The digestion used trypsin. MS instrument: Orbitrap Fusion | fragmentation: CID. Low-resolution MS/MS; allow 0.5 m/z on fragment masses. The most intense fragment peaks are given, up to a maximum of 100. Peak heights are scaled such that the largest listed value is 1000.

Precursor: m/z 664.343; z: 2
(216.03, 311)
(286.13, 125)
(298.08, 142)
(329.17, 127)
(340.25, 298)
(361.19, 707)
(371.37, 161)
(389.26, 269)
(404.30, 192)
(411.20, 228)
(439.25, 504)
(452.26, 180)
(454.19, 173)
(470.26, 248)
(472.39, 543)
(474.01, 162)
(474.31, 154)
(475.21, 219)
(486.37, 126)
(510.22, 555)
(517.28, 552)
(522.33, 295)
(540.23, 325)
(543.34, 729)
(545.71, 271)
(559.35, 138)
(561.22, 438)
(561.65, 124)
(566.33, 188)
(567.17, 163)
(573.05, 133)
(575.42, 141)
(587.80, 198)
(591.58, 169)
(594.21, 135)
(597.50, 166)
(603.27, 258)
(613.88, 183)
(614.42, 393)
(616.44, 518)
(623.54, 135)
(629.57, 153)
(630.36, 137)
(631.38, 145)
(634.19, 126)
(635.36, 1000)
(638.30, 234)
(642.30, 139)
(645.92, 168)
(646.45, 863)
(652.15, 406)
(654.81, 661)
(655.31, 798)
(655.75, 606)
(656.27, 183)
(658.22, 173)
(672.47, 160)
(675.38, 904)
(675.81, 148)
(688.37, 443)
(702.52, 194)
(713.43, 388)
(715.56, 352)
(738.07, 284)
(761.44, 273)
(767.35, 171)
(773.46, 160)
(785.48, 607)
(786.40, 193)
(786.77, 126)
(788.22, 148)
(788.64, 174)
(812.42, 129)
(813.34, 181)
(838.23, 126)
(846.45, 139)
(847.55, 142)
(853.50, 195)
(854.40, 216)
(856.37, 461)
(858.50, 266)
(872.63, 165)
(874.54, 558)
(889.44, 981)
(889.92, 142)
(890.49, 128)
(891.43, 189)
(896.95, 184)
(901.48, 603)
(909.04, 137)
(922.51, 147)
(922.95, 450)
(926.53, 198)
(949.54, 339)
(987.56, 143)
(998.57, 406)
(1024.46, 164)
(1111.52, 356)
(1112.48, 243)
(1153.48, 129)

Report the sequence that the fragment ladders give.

The precursor sits at m/z 664.343 with charge 2+, so the neutral mass is 1326.671 Da.

The y ladder begins at 19.018 (water plus a proton) and is read from the C-terminus:
y ion 361.19: +342.17 = a gap that may be R + W (this step gives no order)
y ion 474.31: +113.12 = L/I
y ion 561.22: +86.91 = S
y ion 675.38: +114.16 = N
y ion 889.44: +214.06 = a gap that may be D + V, or L/I + T (this step gives no order)
End of the y ladder to MH+: 438.24 = an open gap

The b ladder begins at 1.007 (a proton) and is read from the N-terminus:
b ion 340.25: +339.24 = an open gap
b ion 439.25: +99.00 = V
b ion 540.23: +100.98 = T
b ion 767.35: +227.12 = a gap that may be A + R, or K/Q + V, or L/I + N (this step gives no order)
b ion 854.40: +87.05 = S
b ion 1024.46: +170.06 = a gap that may be A + V, or G + L/I (this step gives no order)
b ion 1153.48: +129.02 = E
Step from the last b ion to MH+ less water: 156.19 = R

The complement of y 675.38 lies 113.08 from b 540.23: L/I
The complement of y 361.19 lies 56.96 from b 1024.46: G

These steps get as far as [339.24]VTLNSLGER, leaving the gaps open. Each L may be isoleucine.

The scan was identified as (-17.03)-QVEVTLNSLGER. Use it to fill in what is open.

339.24: (-17.03)-QVE, 339.143 by calculation
The peptide's calculated mass is 1326.678 Da.

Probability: 99%
Assignments: 361.19 y3 +GER | 474.31 y4 +L | 561.22 y5 +S | 675.38 y6 +N | 889.44 y8 +TL | 559.35 y10++ +EV | 340.25 b3 +(-17.03)-QVE | 439.25 b4 +V | 540.23 b5 +T | 767.35 b7 +LN | 854.40 b8 +S | 1024.46 b10 +LG | 1153.48 b11 +E | 286.13 y2-H2O | 522.33 b5-H2O | 635.36 b6-H2O | 949.54 b9-H2O | 411.20 a4 | 655.31 precursor-H2O++